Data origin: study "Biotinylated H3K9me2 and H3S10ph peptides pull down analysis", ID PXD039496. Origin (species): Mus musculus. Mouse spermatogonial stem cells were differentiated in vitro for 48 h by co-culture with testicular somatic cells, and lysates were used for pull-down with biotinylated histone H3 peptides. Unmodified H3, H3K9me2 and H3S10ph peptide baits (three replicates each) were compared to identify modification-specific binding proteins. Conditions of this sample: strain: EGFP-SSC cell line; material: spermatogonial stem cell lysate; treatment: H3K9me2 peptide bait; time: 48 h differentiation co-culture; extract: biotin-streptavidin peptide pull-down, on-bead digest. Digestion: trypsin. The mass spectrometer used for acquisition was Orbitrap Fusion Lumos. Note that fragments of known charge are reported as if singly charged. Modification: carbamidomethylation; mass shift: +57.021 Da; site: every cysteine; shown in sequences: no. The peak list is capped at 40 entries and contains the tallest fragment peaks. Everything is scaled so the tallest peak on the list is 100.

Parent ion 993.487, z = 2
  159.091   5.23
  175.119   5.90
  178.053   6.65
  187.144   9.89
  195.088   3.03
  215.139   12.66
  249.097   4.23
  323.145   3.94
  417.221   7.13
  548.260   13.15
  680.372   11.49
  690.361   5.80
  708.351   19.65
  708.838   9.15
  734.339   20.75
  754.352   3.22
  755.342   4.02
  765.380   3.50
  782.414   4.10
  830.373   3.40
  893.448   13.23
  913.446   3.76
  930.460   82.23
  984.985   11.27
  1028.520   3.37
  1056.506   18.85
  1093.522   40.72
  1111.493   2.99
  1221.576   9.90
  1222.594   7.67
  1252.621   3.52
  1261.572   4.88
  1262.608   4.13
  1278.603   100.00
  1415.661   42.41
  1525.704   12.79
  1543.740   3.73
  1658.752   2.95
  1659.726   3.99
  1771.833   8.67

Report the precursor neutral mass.
1984.959 Da, the result of (m/z minus 1.00728) times 2.

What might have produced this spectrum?
* TLLDQHGQYPVWMNQR	99%

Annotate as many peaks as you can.
immonium W: 159.091
y1: 175.119
a2: 187.144
int HG: 195.088
b2: 215.139
int QHG: 323.145
y3: 417.221
y4: 548.260
b6-18: 690.361
y5: 734.339
b7: 765.380
b8: 893.448
y7: 930.460
a9: 1028.520
b9: 1056.506
y8: 1093.522
y9: 1221.576
b11: 1252.621
y10-17: 1261.572
y10: 1278.603
y11: 1415.661
y13: 1658.752
y14: 1771.833